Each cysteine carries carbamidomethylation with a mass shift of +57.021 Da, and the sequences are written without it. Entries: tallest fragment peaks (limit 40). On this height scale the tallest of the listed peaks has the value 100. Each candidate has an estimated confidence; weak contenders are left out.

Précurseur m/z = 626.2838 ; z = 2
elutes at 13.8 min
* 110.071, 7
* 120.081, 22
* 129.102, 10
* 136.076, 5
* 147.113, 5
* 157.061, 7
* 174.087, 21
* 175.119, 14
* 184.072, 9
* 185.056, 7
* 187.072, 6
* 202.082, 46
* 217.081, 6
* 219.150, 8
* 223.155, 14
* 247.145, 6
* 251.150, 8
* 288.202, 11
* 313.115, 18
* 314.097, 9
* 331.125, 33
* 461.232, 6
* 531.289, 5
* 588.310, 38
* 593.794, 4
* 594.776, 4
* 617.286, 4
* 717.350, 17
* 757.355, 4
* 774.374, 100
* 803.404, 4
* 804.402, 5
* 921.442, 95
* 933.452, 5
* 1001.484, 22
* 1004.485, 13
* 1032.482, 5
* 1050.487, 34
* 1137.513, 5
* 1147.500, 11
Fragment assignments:
120.081: Imm-F
174.087: a2
175.119: y1
184.072: b2-H2O
185.056: b2-NH3
187.072: int. GE
202.082: b2
217.081: int. SE
288.202: y2
313.115: b3-H2O
314.097: b3-NH3
331.125: b3
531.289: y4
588.310: y5
717.350: y6
774.374: y7
921.442: y8
1032.482: y9-H2O
1050.487: y9
1137.513: y10
Plausible peptides: {"NSEFGEGNELR": "99%"}
Modified residues: none; Chemical formula: C51H78N16O21; Error: +0.2 ppm; Share of listed intensity explained: 77%; Backbone bonds with an ion: 9 of 10; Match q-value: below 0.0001

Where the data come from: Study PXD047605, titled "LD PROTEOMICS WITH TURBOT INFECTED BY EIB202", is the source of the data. organism=Scophthalmus maximus. Conditions of this sample: material: liver lipid droplets; time: 48 hours post-injection; treatment: PBS injection (control). The peptides come from proteins digested with trypsin. Instrument = Q Exactive HF; fragmentation = HCD.